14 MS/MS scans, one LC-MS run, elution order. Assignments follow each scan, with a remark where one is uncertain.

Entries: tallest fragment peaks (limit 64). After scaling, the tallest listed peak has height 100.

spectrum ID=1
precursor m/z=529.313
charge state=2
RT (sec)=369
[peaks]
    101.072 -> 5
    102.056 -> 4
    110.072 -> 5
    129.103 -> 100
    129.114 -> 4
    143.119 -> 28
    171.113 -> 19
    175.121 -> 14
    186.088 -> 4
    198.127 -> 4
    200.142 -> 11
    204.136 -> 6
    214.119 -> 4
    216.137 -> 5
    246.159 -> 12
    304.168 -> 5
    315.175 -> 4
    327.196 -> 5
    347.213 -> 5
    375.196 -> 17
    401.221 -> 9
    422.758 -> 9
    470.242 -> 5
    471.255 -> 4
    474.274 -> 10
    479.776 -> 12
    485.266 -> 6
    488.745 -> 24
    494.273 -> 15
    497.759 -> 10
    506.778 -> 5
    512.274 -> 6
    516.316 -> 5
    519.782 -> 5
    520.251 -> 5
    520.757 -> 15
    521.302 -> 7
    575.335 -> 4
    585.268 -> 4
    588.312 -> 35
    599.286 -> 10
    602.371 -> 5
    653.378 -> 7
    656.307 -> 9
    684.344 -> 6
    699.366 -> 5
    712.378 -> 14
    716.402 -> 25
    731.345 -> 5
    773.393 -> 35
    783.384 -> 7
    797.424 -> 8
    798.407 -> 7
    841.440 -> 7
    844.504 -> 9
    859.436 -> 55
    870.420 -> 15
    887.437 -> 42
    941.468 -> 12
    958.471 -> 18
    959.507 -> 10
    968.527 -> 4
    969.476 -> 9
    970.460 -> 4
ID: VNKNNLTVR
ID confidence: more likely than not
Neutral mass: 1056.611 Da
Fragment assignments: 175.12 = y1, 602.37 = y5, 716.40 = y6, 844.50 = y7, 422.76 = y7++, 479.78 = y8++, 214.12 = b2, 699.37 = y6-NH3, 471.26 = y8-NH3++, 129.11 = R immonium

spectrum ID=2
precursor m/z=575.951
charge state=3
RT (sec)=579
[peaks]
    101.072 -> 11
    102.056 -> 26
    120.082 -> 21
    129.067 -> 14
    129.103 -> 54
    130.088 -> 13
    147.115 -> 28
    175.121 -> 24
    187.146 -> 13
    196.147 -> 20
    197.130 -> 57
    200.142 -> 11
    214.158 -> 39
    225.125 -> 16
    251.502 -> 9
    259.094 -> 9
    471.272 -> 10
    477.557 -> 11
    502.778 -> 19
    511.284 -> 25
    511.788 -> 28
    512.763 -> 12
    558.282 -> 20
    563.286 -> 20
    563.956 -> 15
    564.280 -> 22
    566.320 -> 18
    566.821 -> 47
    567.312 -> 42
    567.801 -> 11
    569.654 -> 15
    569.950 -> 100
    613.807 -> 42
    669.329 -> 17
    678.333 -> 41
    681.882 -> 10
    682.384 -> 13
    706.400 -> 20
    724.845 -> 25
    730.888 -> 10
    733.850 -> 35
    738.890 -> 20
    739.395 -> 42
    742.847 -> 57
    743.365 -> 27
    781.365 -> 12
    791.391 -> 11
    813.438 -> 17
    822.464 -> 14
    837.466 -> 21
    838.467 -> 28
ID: no peptide assigned
Neutral mass: 1724.831 Da

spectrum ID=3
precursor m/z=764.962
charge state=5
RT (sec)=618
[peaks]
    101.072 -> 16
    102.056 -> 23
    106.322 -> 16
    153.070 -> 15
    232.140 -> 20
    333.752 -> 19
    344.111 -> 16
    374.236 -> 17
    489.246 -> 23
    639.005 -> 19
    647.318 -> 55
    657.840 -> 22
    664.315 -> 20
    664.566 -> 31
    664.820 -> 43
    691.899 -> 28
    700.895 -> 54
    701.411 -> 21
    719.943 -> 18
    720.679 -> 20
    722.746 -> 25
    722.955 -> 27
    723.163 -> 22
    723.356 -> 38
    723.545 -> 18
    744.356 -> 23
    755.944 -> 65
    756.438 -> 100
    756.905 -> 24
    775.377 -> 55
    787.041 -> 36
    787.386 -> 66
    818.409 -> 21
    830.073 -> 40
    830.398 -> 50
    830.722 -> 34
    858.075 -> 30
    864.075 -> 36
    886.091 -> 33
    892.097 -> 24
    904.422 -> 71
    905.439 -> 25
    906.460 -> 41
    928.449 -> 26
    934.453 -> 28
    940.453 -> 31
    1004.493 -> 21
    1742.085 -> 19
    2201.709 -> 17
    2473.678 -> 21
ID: ELGGNGRKEAGQAQM[Oxidation]NKGAGTSAEETTQVEQGTGAEGR
ID confidence: about even
Neutral mass: 3819.774 Da
Fragment assignments: 232.14 = y2, 489.25 = y5, 647.32 = y7, 775.38 = y8, 904.42 = y9, 787.04 = b24+++, 102.06 = a1, 101.07 = Q immonium

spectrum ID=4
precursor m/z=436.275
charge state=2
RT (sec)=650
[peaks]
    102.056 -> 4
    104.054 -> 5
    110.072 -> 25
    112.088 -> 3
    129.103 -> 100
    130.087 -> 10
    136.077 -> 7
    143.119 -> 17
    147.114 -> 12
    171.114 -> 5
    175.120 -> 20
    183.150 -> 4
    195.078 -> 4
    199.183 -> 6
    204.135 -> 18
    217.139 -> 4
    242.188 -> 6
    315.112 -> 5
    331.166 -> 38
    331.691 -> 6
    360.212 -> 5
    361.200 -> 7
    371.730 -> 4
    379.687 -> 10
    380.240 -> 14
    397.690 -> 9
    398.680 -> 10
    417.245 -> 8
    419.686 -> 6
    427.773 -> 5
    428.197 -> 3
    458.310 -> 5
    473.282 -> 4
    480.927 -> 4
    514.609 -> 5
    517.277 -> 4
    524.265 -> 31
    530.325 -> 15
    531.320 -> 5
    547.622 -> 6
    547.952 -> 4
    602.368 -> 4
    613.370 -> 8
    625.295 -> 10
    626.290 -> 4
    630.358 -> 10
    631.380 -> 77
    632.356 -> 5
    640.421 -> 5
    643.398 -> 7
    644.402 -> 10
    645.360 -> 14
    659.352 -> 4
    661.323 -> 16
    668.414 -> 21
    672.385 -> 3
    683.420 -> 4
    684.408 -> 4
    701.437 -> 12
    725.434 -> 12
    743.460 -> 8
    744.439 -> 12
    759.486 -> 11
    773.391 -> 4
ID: GLVRLEGK
ID confidence: about even
Neutral mass: 870.535 Da
Fragment assignments: 147.11 = y1, 204.14 = y2, 602.37 = y5, 701.44 = y6, 171.11 = b2, 668.41 = b6, 725.43 = b7, 129.10 = y1-H2O, 130.09 = y1-NH3, 683.42 = y6-H2O, 684.41 = y6-NH3, 143.12 = a2, 242.19 = a3, 640.42 = a6, 102.06 = E immonium, 112.09 = R-NH3 immonium

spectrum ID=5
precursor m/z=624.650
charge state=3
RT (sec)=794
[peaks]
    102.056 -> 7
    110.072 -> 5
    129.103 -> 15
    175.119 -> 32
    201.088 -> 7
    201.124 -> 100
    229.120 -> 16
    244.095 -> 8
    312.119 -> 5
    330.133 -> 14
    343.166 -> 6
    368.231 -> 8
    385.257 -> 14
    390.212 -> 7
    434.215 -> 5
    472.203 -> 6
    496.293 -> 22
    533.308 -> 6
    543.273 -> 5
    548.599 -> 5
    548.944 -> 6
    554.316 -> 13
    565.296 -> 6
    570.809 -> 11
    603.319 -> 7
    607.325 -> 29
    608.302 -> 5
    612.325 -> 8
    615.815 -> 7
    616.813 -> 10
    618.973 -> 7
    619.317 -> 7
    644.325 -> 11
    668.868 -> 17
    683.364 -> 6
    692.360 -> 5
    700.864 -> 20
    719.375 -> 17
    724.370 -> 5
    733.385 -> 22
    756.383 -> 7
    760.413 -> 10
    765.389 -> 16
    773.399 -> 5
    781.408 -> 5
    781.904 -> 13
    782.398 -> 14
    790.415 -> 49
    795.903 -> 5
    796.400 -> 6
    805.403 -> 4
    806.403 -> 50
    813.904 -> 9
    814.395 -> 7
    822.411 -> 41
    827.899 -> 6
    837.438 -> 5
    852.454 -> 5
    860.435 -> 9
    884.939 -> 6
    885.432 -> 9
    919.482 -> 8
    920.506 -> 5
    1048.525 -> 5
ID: unknown
Neutral mass: 1870.928 Da

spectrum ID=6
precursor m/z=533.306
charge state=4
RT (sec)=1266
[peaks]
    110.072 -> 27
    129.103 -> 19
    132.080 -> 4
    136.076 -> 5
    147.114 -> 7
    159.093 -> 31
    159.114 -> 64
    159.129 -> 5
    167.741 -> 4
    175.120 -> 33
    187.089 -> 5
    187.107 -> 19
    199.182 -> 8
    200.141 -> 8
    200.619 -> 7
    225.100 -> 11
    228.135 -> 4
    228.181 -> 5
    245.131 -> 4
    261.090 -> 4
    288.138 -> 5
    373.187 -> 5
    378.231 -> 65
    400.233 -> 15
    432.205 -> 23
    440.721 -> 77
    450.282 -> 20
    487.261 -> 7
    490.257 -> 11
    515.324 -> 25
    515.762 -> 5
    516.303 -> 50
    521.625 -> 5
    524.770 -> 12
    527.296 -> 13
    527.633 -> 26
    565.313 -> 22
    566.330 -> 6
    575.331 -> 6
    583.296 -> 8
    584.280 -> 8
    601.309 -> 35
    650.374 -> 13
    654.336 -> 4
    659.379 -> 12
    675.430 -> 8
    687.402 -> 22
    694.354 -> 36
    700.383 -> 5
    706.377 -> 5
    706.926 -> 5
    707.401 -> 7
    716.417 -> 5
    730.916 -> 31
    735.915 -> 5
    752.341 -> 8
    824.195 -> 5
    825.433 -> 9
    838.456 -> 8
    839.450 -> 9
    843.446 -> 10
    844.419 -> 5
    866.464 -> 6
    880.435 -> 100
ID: QVLTEKHLISPALVNSPAGR
ID confidence: highly likely
Theoretical neutral mass: 2129.1957 Da | Protein's organism: Acididesulfobacillus acetoxydans | Neutral mass: 2129.195 Da
Fragment assignments: 175.12 = y1, 400.23 = y4, 200.62 = y4++, 487.26 = y5, 601.31 = y6, 700.38 = y7, 716.42 = y14++, 228.14 = b2, 575.33 = b10++, 659.38 = b12++, 583.30 = y6-H2O, 584.28 = y6-NH3, 566.33 = b10-H2O++, 650.37 = b12-H2O++, 706.93 = b13-H2O++, 707.40 = b13-NH3++, 200.14 = a2, 110.07 = H immonium

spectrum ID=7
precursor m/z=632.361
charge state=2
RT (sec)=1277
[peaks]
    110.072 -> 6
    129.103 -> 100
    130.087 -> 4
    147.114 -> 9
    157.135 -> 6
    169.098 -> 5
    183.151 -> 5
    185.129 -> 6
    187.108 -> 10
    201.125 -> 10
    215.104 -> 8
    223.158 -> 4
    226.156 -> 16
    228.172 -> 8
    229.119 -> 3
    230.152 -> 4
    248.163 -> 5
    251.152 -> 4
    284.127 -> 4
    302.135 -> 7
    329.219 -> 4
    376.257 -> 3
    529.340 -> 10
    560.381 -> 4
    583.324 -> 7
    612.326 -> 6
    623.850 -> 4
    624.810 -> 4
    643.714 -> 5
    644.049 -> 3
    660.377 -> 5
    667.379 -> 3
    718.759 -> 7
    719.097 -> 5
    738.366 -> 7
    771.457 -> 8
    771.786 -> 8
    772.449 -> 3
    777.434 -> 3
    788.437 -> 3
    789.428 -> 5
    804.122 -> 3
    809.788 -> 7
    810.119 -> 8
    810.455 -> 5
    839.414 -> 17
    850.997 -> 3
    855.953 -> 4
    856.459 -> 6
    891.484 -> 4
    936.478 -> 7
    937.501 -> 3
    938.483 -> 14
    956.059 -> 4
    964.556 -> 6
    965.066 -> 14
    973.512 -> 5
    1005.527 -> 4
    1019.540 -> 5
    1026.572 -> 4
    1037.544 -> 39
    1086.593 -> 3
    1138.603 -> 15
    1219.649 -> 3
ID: no reliable match
Neutral mass: 1262.707 Da

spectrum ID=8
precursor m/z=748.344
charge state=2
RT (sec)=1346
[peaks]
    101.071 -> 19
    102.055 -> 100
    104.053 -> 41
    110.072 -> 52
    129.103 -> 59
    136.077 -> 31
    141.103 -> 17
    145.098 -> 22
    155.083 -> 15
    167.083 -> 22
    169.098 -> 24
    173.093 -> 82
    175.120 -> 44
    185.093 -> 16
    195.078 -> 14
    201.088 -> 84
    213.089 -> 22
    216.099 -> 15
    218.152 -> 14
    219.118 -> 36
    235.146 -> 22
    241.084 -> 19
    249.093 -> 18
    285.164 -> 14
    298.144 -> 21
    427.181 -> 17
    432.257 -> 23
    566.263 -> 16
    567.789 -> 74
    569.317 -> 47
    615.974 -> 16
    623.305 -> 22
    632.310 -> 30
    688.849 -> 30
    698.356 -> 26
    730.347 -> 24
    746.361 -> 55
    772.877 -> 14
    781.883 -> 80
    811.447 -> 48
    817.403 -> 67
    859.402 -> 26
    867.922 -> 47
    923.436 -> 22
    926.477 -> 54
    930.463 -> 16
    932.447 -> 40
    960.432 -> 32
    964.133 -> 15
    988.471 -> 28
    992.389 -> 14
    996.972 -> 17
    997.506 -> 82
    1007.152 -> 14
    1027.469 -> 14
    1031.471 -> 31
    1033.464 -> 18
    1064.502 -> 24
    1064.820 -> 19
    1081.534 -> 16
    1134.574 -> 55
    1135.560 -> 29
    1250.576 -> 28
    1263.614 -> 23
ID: no peptide assigned
Neutral mass: 1494.673 Da

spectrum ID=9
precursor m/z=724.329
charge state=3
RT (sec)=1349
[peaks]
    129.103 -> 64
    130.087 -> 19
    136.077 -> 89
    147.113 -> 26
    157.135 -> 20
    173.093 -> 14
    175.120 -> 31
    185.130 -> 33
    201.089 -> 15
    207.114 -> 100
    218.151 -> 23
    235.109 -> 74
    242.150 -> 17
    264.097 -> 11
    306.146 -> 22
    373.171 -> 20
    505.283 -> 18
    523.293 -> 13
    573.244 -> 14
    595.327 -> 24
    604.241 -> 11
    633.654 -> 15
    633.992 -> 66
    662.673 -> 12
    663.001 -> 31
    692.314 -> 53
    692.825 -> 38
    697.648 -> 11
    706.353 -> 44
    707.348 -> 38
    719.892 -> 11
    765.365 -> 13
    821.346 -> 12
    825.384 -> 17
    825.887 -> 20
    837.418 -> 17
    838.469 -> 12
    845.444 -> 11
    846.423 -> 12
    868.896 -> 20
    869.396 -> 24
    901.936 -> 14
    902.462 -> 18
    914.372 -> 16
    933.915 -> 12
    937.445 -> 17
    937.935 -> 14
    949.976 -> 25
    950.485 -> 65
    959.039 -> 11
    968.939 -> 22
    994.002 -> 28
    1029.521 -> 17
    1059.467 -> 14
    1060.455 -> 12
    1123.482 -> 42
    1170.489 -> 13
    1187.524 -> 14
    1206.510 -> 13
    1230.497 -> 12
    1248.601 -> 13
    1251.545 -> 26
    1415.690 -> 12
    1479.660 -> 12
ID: no confident match
Neutral mass: 2169.965 Da

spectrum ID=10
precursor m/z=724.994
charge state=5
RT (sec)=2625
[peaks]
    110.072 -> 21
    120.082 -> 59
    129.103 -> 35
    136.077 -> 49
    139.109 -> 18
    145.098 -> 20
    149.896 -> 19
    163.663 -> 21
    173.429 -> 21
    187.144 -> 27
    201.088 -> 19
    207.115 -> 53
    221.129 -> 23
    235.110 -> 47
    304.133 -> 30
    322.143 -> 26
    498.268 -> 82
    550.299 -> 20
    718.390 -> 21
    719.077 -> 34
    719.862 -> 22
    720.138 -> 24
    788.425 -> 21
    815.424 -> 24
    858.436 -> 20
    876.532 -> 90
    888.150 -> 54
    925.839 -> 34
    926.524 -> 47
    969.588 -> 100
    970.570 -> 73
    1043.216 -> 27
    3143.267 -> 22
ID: no peptide assigned
Neutral mass: 3619.934 Da

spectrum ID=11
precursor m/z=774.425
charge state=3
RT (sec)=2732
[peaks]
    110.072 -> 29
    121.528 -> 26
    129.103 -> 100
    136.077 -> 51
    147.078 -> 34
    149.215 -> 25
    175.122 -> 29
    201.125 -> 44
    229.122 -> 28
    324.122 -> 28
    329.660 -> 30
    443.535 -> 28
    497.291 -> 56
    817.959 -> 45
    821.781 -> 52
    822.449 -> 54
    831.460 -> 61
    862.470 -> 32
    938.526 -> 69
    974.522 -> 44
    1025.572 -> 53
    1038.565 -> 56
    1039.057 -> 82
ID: no peptide assigned
Neutral mass: 2320.253 Da

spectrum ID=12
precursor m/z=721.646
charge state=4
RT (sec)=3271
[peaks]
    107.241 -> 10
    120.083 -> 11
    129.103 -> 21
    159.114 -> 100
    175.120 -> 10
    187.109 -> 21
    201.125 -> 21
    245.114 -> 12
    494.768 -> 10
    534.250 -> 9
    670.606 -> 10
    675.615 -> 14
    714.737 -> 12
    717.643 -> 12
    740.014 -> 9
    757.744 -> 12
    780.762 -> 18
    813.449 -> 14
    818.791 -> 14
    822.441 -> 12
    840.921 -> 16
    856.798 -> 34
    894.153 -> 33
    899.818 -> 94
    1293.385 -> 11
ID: none found
Neutral mass: 2882.555 Da

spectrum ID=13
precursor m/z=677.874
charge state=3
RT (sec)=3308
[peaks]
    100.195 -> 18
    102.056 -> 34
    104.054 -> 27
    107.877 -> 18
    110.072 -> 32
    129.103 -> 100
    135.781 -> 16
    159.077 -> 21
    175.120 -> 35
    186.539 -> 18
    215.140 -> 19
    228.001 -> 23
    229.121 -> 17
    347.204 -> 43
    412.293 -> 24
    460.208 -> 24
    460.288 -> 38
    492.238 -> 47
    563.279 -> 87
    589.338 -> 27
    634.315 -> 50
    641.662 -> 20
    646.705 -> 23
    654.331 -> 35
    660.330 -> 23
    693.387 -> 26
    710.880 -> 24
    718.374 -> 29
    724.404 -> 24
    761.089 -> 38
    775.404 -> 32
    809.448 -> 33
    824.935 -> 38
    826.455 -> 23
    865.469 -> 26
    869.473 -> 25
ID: no peptide assigned
Neutral mass: 2030.600 Da

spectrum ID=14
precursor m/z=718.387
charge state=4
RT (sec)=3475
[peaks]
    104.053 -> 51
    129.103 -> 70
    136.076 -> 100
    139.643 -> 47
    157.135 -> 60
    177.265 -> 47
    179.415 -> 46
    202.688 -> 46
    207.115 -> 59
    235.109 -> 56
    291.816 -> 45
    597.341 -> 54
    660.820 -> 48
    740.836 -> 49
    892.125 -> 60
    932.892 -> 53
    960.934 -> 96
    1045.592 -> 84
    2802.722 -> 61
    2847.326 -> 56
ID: unidentified
Neutral mass: 2869.519 Da

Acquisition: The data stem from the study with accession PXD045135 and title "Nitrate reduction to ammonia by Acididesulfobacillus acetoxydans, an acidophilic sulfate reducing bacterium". The sample was taken from Acididesulfobacillus acetoxydans. The sample: strain: DSM 29876; material: cells; medium: anoxic basal medium with glycerol and yeast extract; time: mid-exponential phase; treatment: sulfate as electron acceptor (20 mM sulfate). Digest: trypsin. Fragmentation was carried out by HCD, with Orbitrap Exploris 480 as the instrument.